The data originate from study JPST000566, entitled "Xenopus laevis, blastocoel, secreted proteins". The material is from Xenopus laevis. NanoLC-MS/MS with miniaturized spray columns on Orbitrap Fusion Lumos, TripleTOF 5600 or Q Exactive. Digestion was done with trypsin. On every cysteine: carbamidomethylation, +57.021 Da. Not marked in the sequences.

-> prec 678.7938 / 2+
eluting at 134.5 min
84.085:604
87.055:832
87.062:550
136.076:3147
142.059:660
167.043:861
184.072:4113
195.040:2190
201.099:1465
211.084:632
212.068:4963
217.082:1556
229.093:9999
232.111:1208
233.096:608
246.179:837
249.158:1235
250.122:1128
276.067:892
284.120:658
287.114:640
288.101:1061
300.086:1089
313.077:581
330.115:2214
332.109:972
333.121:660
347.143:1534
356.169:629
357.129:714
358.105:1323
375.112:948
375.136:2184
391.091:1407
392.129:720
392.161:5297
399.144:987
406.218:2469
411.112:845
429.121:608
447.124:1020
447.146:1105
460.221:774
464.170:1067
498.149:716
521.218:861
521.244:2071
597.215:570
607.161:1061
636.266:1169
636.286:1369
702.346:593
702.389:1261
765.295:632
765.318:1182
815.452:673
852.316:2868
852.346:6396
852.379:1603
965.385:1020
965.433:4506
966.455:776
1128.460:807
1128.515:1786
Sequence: NNYLSEDDCVK
Assignment confidence: secure, 99%
Runners-up: nothing close
Calculated mass: 1355.5663 Da | Error: +4.9 ppm | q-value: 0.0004 | Residues the ladder does not order: V10-K11
Peaks accounted for:
a1 87.055
Imm-Y 136.076
a2 201.099
b2-H2O 211.084
b2-NH3 212.068
int. SE 217.082
b2 229.093
y2 246.179
int. DC 276.067
int. SED 332.109
b3-NH3 375.136
int. DDC 391.091
b3 392.161
y3 406.218
int. SEDD 447.146
y4 521.244
y5 636.266
y6 765.318
y7 852.346
y8 965.433
y9 1128.460